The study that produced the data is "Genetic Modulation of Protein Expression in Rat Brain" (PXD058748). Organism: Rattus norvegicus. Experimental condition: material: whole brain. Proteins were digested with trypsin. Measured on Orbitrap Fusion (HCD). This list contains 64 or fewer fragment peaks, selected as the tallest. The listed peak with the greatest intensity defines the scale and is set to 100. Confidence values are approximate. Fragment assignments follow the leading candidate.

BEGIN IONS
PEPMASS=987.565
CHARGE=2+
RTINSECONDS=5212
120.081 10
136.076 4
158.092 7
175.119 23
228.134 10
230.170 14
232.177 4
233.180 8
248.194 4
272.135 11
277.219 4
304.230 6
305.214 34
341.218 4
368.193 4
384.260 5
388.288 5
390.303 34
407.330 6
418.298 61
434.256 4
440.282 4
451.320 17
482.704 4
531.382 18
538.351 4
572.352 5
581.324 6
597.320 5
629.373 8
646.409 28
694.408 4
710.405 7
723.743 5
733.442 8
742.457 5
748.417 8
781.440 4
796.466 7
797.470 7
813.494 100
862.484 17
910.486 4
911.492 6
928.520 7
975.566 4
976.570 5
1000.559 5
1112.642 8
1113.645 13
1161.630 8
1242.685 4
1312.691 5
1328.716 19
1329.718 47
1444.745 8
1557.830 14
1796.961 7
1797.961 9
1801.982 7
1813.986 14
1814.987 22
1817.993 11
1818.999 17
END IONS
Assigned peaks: y8 (813.494), b1 (418.298), tag ion (305.214), a1 (390.303), b3 (646.409), y1 (175.119), y13 (1328.716), b2 (531.382), b5 (862.484), y2-NH3 (272.135), int LN (228.134), y6 (629.373), y11 (1112.642), b4 (733.442), b8 (1161.630), y8-NH3 isotope (797.470), y9 (928.520), y8-NH3 (796.466), y1-NH3 (158.092), y9-NH3 (911.492), b6 isotope (976.570), y5 (572.352), y7 (742.457), b6 (975.566), int LLN (341.218)
Putative peptide: [TMTpro]-LLDSELADALGGLLNR (very strong)
Monoisotopic mass: 1973.1118 Da | Explained intensity: 57% | Bond coverage: 12 of 15 | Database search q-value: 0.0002 | Source protein: Methionine--tRNA ligase, mitochondrial (Mars2, D4A9V7) | Protein positions: 387-402 | Order not fixed by the main ion series: G12-N15